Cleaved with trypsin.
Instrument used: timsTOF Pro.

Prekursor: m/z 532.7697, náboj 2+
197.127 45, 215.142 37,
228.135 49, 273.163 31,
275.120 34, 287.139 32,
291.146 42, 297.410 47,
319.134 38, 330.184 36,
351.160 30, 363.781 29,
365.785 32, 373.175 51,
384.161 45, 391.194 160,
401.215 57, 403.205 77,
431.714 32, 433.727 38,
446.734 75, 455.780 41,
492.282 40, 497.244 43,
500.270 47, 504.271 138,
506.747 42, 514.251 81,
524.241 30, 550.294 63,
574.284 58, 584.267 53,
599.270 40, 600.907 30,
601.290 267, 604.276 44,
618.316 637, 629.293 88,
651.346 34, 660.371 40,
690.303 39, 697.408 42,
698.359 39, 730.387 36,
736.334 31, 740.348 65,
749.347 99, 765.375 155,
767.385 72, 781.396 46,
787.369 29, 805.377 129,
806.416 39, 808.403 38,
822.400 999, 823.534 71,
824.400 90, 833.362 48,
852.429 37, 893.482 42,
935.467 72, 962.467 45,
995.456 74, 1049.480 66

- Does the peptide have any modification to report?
  None.

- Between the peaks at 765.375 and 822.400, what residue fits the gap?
  A difference of 57.025 is observed; it matches glycine (G), residue mass 57.021.

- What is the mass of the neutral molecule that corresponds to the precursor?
  Mass (neutral) 1063.525 Da, computed as (m/z − 1.00728) × 2.

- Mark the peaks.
  y7 822.400; y5 618.316; y5-17 601.290; y3 391.194; y6 765.375; y4 504.271; y7-17 805.377; y8 935.467; y3-18 373.175; internal-GFN 319.134; a2 215.142

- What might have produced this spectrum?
  1. ELGFNITDR [99%]

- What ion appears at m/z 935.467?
  That peak, m/z 935.467, is y8: the last 8 residues (LGFNITDR), charge 1+.

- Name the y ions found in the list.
  y3, y4, y5, y6, y7 and y8.

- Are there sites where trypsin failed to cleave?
  No missed cleavages.